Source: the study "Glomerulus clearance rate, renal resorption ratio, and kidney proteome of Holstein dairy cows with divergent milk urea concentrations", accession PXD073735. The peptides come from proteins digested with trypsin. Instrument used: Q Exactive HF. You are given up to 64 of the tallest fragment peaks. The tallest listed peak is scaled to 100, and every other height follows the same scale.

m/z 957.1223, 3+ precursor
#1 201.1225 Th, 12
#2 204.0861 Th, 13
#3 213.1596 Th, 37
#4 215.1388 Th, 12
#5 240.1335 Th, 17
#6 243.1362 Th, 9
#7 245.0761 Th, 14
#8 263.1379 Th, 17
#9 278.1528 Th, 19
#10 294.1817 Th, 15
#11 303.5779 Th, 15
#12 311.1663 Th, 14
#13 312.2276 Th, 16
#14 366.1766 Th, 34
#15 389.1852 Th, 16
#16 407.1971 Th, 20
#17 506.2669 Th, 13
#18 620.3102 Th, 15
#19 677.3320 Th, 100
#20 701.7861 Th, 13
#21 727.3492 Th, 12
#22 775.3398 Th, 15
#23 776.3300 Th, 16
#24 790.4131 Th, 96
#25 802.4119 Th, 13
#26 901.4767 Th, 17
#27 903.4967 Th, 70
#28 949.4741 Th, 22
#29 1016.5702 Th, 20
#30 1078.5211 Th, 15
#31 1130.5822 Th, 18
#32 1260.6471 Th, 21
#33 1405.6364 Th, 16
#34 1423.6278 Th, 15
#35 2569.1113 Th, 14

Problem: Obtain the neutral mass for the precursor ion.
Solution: In daltons, 2868.345, from (m/z − 1.00728) × 3.

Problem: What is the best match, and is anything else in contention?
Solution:
1) IVVTGC[+71.0371]SAFEEDTWDELLIGNVEMK	almost certain, 99%

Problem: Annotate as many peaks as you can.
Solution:
278.15	y2
407.20	y3
506.27	y4
620.31	y5
677.33	y6
790.41	y7
903.50	y8
1016.57	y9
1260.65	y11
213.16	b2
312.23	b3
802.41	b8
949.47	b9
1078.52	b10
1423.63	b13
389.19	y3-H2O
1405.64	b13-H2O
201.12	internal-VT
245.08	internal-ED